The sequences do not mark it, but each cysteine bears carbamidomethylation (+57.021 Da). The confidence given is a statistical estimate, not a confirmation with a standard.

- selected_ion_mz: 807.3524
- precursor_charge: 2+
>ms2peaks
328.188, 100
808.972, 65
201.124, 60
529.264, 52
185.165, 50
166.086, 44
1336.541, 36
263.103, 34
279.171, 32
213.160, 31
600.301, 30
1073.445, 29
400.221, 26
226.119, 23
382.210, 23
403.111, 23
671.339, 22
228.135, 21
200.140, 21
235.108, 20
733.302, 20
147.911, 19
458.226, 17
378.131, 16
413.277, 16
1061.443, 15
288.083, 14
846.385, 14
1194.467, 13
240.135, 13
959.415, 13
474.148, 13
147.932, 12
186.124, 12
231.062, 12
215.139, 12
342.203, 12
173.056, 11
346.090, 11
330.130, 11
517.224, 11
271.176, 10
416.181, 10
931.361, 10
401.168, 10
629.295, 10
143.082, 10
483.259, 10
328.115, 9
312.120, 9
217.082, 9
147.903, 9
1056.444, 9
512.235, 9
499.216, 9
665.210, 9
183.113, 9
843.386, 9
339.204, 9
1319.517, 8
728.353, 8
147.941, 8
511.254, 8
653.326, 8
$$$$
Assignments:
166.09,y1
279.17,y2
143.08,b2
271.18,b3
400.22,b4
529.26,b5
600.30,b6
671.34,b7
728.35,b8
843.39,b9
1073.45,b11
382.21,b4-H2O
511.25,b5-H2O
512.24,b5-NH3
653.33,b7-H2O
288.08,internal-GDD
312.12,internal-EEA-H2O
330.13,internal-EEA
346.09,internal-DDD
378.13,internal-DDF
401.17,internal-EEAA
403.11,internal-GDDD
458.23,internal-AKEE
Assignment: AAKEEAAGDDDFDLF
Confidence in the match: 0.99
Monoisotopic mass: 1612.6893 Da; Precursor mass error: +0.6 ppm; Cleavages seen: 11 of 14; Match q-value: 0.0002; Protein: Probable elongation factor 1-beta/1-delta 2 (eef-1B.2, Q9U2H9); Position in protein: 127-141; Measured neutral mass: 1612.690 Da; Cleavage: one end was not made by the enzyme; Order not fixed by the main ion series: F12-D13

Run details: Organism(s): Caenorhabditis elegans. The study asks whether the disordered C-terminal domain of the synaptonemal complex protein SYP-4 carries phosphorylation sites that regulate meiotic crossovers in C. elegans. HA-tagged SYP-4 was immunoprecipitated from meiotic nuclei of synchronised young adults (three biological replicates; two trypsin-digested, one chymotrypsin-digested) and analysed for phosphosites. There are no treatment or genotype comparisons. Experimental condition: strain: syp-4::ha(ie29); gfp::cosa-1(meIs8); genotype: HA-tagged SYP-4, GFP-tagged COSA-1; material: meiotic nuclei from germline; time: young adult (48 hours after L1); medium: peptone-enriched nematode growth medium with E. coli OP50; treatment: bait: anti-HA antibody (SYP-4::HA); extract: anti-HA immunoprecipitation, in-gel digestion. Digestion of the proteins employed chymotrypsin.